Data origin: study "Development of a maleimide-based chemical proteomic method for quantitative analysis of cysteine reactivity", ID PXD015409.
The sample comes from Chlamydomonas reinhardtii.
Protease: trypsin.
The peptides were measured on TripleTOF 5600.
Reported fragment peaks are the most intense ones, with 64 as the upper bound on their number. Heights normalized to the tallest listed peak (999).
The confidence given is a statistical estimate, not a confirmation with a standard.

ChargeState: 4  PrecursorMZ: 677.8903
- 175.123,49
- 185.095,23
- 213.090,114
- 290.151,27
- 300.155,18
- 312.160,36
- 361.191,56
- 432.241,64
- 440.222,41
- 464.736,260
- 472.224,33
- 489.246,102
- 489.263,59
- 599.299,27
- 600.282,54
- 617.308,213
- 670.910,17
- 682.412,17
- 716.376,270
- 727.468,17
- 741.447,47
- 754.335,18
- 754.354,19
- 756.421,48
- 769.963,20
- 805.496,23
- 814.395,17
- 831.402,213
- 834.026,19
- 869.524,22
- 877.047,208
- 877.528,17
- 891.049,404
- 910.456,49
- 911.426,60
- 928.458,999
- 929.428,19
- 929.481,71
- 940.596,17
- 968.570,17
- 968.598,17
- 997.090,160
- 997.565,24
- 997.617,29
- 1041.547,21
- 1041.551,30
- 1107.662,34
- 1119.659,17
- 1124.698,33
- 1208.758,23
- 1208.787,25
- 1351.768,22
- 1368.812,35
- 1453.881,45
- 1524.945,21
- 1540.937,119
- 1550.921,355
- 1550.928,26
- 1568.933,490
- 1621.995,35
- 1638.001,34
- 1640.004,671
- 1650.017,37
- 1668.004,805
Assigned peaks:
y1 +R: 175.123
y2 +D: 290.151
y3 +A: 361.191
y4 +Q: 489.246
y5 +Q: 617.308
y6 +V: 716.376
y7 +D: 831.402
y8 +P: 928.458
y8++: 464.736
y9 +L: 1041.547
b4: 432.241
b7 +PLN: 756.421
b8 +L: 869.524
b9 +V: 968.570
b10 +R: 1124.698
b12 +PF: 1368.812
b13++ +L: 741.447
b14 +S: 1568.933
b15 +V: 1668.004
b16++ +L: 891.049
b18++ +PD: 997.090
y4-NH3: 472.224
y5-H2O: 599.299
y5-NH3: 600.282
y5-H2O++: 300.155
y7-NH3: 814.395
y8-H2O: 910.456
y8-NH3: 911.426
b10-NH3: 1107.662
b12-NH3: 1351.768
b14-H2O: 1550.921
b15-H2O: 1650.017
a14: 1540.937
a15: 1640.004
int PD-CO: 185.095
int PD: 213.090
int PDV: 312.160
int PDVQ: 440.222
Match: AGFRPLNLVRPFLSVLPDVQQADR
ID confidence: 99%
Chemical formula: C123H198N36O33; Monoisotopic mass: 2707.4922 Da; Mass error: +14.7 ppm; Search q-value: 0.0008; Precursor neutral mass: 2707.532 Da